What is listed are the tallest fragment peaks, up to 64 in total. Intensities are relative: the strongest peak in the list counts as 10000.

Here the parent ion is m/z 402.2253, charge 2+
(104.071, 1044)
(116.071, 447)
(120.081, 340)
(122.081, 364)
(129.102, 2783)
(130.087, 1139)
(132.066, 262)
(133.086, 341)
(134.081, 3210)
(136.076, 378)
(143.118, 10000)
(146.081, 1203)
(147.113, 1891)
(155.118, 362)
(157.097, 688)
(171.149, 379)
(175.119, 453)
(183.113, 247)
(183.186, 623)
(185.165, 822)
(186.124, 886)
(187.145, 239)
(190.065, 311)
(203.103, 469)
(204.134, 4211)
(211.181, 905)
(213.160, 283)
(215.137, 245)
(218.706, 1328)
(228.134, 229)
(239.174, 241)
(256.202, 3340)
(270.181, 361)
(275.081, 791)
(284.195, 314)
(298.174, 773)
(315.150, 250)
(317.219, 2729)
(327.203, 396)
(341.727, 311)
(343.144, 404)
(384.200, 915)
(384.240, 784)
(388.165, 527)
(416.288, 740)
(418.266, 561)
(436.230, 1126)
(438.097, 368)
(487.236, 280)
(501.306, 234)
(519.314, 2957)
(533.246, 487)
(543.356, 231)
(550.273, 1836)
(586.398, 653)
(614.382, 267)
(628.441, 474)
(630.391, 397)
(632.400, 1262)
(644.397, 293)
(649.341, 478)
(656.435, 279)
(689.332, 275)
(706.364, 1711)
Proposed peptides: {"[Carbamidomethyl]-C[Carbamidomethyl]GLVIGK": "90%"}
Calculated monoisotopic mass: 802.4371 Da
Error: -1.3 ppm
Matched intensity: 27%
Bonds covered: 6 of 6
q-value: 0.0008
Source protein: Far upstream element-binding protein 3 (FUBP3, Q96I24)
Organism: Homo sapiens
Measured neutral mass: 802.436 Da
Peak labels: 129.102 = y1-H2O+; 130.087 = y1-NH3+; 147.113 = y1+; 186.124 = y2-H2O+; 190.065 = a1+; 204.134 = y2+; 270.181 = int(GLV); 275.081 = b2+; 317.219 = y3+; 388.165 = b3+; 416.288 = y4+; 487.236 = b4+; 586.398 = y6+

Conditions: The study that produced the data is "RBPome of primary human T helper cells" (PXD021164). Sample: Homo sapiens. Sample conditions: material: induced regulatory CD4+ T cells; treatment: UV crosslinking; extract: oligo-dT RNA interactome capture eluate, RNase treated. Digestion enzyme: trypsin. For these measurements the instrument was Q Exactive HF and fragmentation was done by HCD.